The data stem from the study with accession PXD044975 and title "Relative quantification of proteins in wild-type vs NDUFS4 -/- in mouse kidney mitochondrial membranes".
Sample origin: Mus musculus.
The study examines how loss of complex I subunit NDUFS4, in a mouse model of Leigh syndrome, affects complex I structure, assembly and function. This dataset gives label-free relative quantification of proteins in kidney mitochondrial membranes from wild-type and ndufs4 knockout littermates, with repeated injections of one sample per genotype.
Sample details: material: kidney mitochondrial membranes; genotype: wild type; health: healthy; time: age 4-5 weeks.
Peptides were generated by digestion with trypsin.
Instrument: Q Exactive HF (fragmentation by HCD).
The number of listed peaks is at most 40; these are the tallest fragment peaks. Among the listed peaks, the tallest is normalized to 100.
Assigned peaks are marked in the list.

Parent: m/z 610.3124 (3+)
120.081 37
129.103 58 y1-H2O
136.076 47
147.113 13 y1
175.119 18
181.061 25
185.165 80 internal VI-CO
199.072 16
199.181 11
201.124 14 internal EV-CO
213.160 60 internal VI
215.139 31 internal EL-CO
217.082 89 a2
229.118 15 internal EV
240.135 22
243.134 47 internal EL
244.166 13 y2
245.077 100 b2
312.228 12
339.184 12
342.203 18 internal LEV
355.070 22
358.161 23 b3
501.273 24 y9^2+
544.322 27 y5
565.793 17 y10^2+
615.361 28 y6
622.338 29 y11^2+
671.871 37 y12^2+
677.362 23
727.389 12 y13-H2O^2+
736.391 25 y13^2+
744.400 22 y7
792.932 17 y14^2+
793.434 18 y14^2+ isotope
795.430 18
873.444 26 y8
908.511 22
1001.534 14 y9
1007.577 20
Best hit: DELEVIEKEEAGSRPK, 99%
PTMs: none
Precursor error: -3.3 ppm
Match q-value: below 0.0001
Measured neutral mass: 1827.915 Da
Residues whose order the peaks leave open: D1-E2, G12-R14